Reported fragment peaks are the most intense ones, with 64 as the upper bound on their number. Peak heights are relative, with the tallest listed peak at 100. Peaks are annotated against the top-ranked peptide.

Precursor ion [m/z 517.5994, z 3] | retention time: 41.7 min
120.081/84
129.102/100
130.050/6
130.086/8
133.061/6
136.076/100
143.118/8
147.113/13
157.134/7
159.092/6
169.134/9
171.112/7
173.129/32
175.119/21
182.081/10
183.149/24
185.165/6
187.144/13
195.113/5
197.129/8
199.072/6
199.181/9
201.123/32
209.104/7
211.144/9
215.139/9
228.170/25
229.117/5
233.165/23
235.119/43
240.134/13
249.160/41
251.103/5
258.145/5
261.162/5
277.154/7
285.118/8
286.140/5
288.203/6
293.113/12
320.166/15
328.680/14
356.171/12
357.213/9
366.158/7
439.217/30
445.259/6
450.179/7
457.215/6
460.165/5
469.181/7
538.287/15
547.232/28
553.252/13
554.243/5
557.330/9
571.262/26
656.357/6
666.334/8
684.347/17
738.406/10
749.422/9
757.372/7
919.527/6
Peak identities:
182.081,y1 +Y
439.217,y3 +KE
538.287,y4 +V
738.406,y6 +SL
356.171,b3 +FAH
457.215,b4 +T
229.117,b4²⁺
571.262,b5 +N
286.140,b5²⁺
684.347,b6 +I
293.113,y2-H2O
553.252,b5-H2O
554.243,b5-NH3
666.334,b6-H2O
357.213,internal VKE
120.081,immonium F
136.076,immonium Y
Rank 1: FAHTNIESLVKEY
Probability correct: 99%
Other contenders: none
PTMs: none
Formula: C71H107N17O22
Calculated monoisotopic mass: 1549.7777 Da
Precursor mass error: -0.8 ppm
From protein: Protein disulfide-isomerase A3 (Pdia3, P27773)
Termini: one end was not made by the enzyme
Stretches of unproven order: F1-H3, S8-L9, K11-E12

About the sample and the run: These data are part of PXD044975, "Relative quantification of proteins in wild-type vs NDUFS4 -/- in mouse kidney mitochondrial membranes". Derived from Mus musculus. Sample conditions: material: kidney mitochondrial membranes; genotype: wild type; health: healthy; time: age 4-5 weeks. Digestion was done with trypsin. Recorded with HCD fragmentation (instrument: Q Exactive HF).